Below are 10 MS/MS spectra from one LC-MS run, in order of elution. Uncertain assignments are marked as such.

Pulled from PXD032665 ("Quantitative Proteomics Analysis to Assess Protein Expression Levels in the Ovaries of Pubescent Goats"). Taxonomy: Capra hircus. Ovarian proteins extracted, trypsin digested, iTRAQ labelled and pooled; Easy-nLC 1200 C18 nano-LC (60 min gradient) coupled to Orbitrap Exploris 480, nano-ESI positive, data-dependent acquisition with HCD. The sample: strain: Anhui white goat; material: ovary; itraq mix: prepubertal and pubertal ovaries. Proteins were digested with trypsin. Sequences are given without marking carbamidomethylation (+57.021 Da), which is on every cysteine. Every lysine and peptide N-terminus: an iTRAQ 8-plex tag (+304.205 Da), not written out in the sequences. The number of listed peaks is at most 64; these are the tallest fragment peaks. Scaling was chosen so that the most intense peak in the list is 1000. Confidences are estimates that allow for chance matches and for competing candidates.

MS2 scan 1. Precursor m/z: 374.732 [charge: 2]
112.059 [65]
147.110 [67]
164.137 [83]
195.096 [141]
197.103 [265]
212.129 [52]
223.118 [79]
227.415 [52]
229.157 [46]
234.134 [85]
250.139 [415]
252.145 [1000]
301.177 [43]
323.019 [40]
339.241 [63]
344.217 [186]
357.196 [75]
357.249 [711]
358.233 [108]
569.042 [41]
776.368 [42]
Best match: unidentified

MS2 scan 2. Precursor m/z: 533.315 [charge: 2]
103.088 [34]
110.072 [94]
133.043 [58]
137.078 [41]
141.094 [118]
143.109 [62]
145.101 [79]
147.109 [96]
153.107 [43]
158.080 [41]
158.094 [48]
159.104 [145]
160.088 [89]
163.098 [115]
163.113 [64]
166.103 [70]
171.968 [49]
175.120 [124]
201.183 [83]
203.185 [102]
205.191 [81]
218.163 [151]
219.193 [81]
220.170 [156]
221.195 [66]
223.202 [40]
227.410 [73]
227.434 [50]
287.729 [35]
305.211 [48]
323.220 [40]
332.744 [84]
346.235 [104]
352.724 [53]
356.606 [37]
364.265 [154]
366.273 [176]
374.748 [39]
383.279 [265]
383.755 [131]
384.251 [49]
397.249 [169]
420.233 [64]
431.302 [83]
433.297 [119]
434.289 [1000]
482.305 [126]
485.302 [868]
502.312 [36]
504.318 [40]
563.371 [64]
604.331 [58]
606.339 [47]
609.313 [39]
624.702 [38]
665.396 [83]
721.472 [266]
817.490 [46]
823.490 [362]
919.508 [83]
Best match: unknown

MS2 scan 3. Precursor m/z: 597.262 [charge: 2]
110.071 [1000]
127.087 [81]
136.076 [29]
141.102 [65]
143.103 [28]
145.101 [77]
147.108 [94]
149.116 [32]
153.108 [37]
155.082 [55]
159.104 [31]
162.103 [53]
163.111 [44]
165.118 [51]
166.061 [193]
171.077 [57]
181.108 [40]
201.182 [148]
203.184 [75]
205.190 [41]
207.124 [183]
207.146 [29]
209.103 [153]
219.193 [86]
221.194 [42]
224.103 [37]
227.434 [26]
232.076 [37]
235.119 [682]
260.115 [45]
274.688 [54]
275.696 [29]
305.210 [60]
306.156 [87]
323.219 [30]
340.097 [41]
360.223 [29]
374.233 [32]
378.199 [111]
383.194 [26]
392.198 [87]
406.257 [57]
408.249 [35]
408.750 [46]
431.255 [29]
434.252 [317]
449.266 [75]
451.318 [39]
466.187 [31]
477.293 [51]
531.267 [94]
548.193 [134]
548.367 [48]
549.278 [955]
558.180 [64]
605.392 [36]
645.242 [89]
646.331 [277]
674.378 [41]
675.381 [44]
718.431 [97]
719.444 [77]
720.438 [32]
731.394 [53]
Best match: none found

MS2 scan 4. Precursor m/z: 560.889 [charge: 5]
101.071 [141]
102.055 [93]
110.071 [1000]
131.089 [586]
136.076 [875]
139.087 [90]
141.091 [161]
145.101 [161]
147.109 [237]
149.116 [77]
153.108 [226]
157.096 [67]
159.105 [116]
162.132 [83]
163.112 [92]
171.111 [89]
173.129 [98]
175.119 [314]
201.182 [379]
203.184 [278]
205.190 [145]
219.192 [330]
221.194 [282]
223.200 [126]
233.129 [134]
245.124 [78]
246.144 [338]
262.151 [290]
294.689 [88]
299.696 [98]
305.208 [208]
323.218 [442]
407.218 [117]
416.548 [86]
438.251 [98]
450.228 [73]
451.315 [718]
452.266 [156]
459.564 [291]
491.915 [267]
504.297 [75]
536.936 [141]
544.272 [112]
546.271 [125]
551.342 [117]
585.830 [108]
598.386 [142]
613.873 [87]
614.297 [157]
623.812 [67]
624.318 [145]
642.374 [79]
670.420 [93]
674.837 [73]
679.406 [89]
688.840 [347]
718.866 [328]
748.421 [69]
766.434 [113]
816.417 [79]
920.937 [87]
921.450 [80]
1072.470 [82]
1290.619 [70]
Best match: none found

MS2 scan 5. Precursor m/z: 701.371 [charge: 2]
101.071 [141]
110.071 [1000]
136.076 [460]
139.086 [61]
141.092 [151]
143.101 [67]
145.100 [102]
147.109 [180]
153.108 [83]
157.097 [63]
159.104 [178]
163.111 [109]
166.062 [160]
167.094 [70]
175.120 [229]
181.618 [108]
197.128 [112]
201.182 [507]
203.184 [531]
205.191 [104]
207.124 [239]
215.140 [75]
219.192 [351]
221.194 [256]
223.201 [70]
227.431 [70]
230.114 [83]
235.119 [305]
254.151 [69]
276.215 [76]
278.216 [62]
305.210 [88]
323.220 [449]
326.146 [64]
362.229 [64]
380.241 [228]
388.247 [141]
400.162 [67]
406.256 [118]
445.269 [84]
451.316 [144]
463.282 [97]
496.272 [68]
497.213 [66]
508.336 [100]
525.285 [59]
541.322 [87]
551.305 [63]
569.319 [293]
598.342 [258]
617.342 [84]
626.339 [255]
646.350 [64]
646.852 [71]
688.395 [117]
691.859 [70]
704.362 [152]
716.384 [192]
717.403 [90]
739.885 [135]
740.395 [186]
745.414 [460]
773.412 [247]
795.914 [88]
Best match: unassigned

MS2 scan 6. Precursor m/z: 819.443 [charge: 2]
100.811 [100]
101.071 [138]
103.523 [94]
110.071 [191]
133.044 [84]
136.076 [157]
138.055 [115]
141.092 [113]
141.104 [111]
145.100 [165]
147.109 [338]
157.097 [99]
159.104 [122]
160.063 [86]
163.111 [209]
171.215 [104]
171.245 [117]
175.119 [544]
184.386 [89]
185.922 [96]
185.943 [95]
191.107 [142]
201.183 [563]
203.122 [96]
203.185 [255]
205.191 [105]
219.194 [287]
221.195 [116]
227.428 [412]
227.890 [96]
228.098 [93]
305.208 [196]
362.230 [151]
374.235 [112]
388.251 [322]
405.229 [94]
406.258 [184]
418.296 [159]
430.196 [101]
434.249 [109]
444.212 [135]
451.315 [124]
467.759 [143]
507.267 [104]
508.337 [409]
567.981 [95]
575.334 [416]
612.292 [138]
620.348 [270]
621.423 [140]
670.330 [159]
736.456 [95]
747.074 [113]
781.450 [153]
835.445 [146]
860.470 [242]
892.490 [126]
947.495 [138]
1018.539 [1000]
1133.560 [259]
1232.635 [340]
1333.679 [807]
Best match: TVDASGVEAVMVR
Posterior probability: 0.99
Other possibilities: none close
Monoisotopic mass: 1636.8761 Da
Order not shown by the fragments: V7-E8, A9-V10, M11-V12
Interpreted peaks:
100.811 [100] unknown
101.071 [138] unknown
103.523 [94] unknown
110.071 [191] unknown
133.044 [84] unknown
136.076 [157] unknown
138.055 [115] unknown
141.092 [113] unknown
141.104 [111] unknown
145.100 [165] unknown
147.109 [338] unknown
157.097 [99] unknown
159.104 [122] unknown
160.063 [86] unknown
163.111 [209] unknown
171.215 [104] unknown
171.245 [117] unknown
175.119 [544] y1
184.386 [89] unknown
185.922 [96] unknown
185.943 [95] unknown
191.107 [142] unknown
201.183 [563] unknown
203.122 [96] unknown
203.185 [255] unknown
205.191 [105] unknown
219.194 [287] unknown
221.195 [116] unknown
227.428 [412] unknown
227.890 [96] unknown
228.098 [93] unknown
305.208 [196] unknown
362.230 [151] unknown
374.235 [112] unknown
388.251 [322] unknown
405.229 [94] y3
406.258 [184] b1
418.296 [159] unknown
430.196 [101] unknown
434.249 [109] unknown
444.212 [135] unknown
451.315 [124] unknown
467.759 [143] unknown
507.267 [104] unknown
508.337 [409] unknown
567.981 [95] unknown
575.334 [416] y5
612.292 [138] unknown
620.348 [270] b3
621.423 [140] unknown
670.330 [159] unknown
736.456 [95] unknown
747.074 [113] unknown
781.450 [153] unknown
835.445 [146] b6
860.470 [242] y8
892.490 [126] unknown
947.495 [138] y9
1018.539 [1000] y10
1133.560 [259] y11
1232.635 [340] y12
1333.679 [807] unknown

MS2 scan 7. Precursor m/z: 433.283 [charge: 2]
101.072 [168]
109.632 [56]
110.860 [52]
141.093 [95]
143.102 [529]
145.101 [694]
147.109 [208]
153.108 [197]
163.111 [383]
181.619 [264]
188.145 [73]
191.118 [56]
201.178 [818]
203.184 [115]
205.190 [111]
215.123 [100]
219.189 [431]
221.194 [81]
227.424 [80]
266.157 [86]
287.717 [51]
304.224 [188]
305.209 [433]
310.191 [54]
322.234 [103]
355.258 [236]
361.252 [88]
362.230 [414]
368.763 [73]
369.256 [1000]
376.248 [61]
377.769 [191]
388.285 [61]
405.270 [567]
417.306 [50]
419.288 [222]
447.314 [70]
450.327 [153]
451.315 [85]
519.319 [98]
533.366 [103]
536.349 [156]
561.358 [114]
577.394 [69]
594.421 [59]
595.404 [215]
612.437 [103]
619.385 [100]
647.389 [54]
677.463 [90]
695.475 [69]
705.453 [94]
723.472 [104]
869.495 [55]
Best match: no confident match

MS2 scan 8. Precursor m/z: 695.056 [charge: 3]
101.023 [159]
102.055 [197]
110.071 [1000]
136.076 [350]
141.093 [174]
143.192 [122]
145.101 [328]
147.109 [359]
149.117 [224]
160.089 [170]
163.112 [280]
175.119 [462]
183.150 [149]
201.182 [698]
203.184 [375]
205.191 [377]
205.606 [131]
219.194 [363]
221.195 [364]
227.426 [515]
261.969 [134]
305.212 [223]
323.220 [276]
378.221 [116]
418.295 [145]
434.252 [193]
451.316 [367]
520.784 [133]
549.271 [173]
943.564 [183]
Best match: no confident match

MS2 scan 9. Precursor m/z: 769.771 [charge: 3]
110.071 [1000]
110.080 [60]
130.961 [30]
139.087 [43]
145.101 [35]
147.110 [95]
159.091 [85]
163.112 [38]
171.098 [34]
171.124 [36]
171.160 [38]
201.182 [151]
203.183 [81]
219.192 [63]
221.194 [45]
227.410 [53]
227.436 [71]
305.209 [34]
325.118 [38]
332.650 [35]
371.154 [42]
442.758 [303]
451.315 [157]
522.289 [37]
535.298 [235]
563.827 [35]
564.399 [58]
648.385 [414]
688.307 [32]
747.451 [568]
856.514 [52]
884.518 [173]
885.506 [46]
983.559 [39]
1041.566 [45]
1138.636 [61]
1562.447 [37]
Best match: TEIVHVWPGTDGFLK
Posterior probability: 0.90
Other possibilities: none close
Monoisotopic mass: 2306.2884 Da
Order not shown by the fragments: T1-E2, V6-W7, P8-F13
Interpreted peaks:
110.071 [1000] imm. H
110.080 [60] unknown
130.961 [30] unknown
139.087 [43] unknown
145.101 [35] unknown
147.110 [95] unknown
159.091 [85] imm. W
163.112 [38] unknown
171.098 [34] unknown
171.124 [36] unknown
171.160 [38] unknown
201.182 [151] unknown
203.183 [81] unknown
219.192 [63] unknown
221.194 [45] unknown
227.410 [53] unknown
227.436 [71] unknown
305.209 [34] intact tag
325.118 [38] unknown
332.650 [35] unknown
371.154 [42] internal PGTD
442.758 [303] b5²⁺
451.315 [157] y1
522.289 [37] unknown
535.298 [235] b2
563.827 [35] unknown
564.399 [58] y2
648.385 [414] b3
688.307 [32] unknown
747.451 [568] b4
856.514 [52] unknown
884.518 [173] unknown
885.506 [46] unknown
983.559 [39] unknown
1041.566 [45] unknown
1138.636 [61] y8
1562.447 [37] unknown

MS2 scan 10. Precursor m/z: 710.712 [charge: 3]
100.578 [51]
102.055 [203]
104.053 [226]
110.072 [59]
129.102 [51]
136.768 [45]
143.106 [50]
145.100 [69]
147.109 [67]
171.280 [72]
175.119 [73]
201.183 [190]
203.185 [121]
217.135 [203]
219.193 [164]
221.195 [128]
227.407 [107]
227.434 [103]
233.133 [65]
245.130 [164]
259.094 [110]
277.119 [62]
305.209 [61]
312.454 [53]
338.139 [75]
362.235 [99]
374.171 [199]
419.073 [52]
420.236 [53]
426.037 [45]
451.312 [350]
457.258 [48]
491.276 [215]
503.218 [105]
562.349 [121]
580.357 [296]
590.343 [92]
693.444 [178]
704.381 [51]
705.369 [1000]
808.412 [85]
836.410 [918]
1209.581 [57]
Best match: GEVDMPFEEVLEK
Posterior probability: 0.99
Other possibilities: none close
Monoisotopic mass: 2129.1176 Da
Order not shown by the fragments: P6-E8, E9-V10
Interpreted peaks:
100.578 [51] unknown
102.055 [203] imm. E
104.053 [226] imm. M
110.072 [59] unknown
129.102 [51] unknown
136.768 [45] unknown
143.106 [50] unknown
145.100 [69] unknown
147.109 [67] unknown
171.280 [72] unknown
175.119 [73] unknown
201.183 [190] unknown
203.185 [121] unknown
217.135 [203] internal PF-CO
219.193 [164] unknown
221.195 [128] unknown
227.407 [107] unknown
227.434 [103] unknown
233.133 [65] unknown
245.130 [164] internal PF
259.094 [110] internal EE
277.119 [62] internal FE
305.209 [61] unknown
312.454 [53] unknown
338.139 [75] unknown
362.235 [99] b1
374.171 [199] internal PFE
419.073 [52] unknown
420.236 [53] unknown
426.037 [45] unknown
451.312 [350] y1
457.258 [48] unknown
491.276 [215] b2
503.218 [105] unknown
562.349 [121] a3
580.357 [296] y2
590.343 [92] b3
693.444 [178] y3
704.381 [51] y9-H2O²⁺
705.369 [1000] b4
808.412 [85] a5
836.410 [918] b5
1209.581 [57] b8